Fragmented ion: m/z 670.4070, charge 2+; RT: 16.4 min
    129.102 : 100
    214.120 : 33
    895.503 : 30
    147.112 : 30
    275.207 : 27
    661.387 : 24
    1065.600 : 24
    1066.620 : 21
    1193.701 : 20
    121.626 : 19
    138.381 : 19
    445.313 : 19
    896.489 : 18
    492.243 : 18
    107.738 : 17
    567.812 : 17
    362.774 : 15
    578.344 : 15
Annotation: 129.102 y1-H2O+; 147.112 y1+; 214.120 b2+; 275.207 y2+; 445.313 y4+; 895.503 b8+; 1065.600 b10+; 1193.701 b11+
Proposed peptides:
- VNTLVRPDGLKK	90%
Calculated mass: 1338.7983 Da
Error: +0.8 ppm
Explained intensity: 61%
Bond coverage: 4 of 11
Protein match: Large ribosomal subunit protein uL23 N-terminal domain-containing protein (ASPBRDRAFT_199197, A0A1L9UAS4)
Residues: 121-132
Taxon: Aspergillus brasiliensis

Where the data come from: Material from Aspergillus brasiliensis CBS 101740 was analysed. Sample details: strain: CBS 101740; material: conidia; treatment: pulsed light; dose: 1.24 J/cm2. The digesting enzyme was trypsin. Acquisition was done on Q Exactive HF.